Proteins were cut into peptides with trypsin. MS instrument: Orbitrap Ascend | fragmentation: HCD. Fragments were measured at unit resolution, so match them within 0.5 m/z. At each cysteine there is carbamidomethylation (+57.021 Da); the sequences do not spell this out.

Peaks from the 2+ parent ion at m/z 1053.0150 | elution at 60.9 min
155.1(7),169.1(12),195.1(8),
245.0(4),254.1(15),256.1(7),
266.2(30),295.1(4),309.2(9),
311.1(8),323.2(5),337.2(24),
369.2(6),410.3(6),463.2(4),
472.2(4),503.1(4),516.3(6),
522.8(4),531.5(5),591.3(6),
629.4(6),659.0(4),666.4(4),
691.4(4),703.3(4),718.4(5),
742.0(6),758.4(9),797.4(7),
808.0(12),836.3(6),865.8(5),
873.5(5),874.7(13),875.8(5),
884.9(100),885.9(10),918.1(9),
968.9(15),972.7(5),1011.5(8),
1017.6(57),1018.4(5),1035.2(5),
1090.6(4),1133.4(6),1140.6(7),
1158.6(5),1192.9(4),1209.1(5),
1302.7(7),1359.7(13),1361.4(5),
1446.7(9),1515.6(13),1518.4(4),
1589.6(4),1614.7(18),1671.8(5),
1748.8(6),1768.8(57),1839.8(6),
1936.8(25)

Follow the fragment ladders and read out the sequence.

The precursor at m/z 1053.0150, charge 2+, has a neutral mass of 2104.015 Da.

In the y series, reading runs from the C-terminus and begins at water plus a proton (19.018):
y ion 155.1: +136.1 = an unassigned stretch
y ion 254.1: +99.0 = V
y ion 369.2: +115.1 = D
y ion 516.3: +147.1 = F
y ion 629.4: +113.1 = L/I
y ion 758.4: +129.0 = E
y ion 873.5: +115.1 = D
y ion 1158.6: +285.1 = a gap that could be E + R, or V + W
y ion 1302.7: +144.1 = a gap that could be G + S
y ion 1359.7: +57.0 = G
y ion 1446.7: +87.0 = S
y ion 1614.7: +168.0 = a gap that could be A + P
y ion 1671.8: +57.1 = G
y ion 1768.8: +97.0 = P
y ion 1839.8: +71.0 = A
y ion 1936.8: +97.0 = P
Going from the last y ion to the whole peptide (MH+): 168.2 = a gap that could be A + P

In the b series, reading runs from the N-terminus and begins at a proton (1.007):
b2 169.1: +168.1 = a gap that could be A + P
b3 266.2: +97.1 = P
b4 337.2: +71.0 = A
b ion 1133.4: +796.2 = an unassigned stretch
b ion 1589.6: +456.2 = an unassigned stretch

b 1133.4 plus y 1158.6 differs from the neutral mass plus two protons by 186.0 = a gap that could be W, or A + D, or E + G, or S + V
b 1133.4 plus y 873.5 differs from the neutral mass plus two protons by 99.1 = V

Reading, N- to C-terminus: [gap 168.1]PAPG[gap 168.0]SG[gap 144.1][gap 186.0]VDELFDV[gap 136.1] (unresolved stretches are given as masses). Leu and Ile weigh the same, so both are written L.

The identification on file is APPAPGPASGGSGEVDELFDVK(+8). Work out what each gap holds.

AP weighs 168.090, for the gap of 168.1.
PA weighs 168.090, for the gap of 168.0.
GS weighs 144.053, for the gap of 144.1.
GE weighs 186.064, for the gap of 186.0.
K(+8) weighs 136.109, for the gap of 136.1.
Its calculated mass is 2104.020 Da, and the precursor gives 2104.015.

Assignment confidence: confident
Marked peaks:
  155.1 y1
  169.1 b2
  254.1 y2
  266.2 b3
  309.2 a4
  337.2 b4
  369.2 y3
  463.2 a6
  516.3 y4
  629.4 y5
  718.4 a9
  758.4 y6
  808.0 y16²⁺
  873.5 y7
  884.9 y18²⁺
  968.9 y20²⁺
  1017.6 y21²⁺
  1133.4 b14
  1140.6 y10-H2O
  1158.6 y10
  1302.7 y12
  1359.7 y13
  1446.7 y14
  1589.6 b18
  1614.7 y16
  1671.8 y17
  1768.8 y18
  1839.8 y19
  1936.8 y20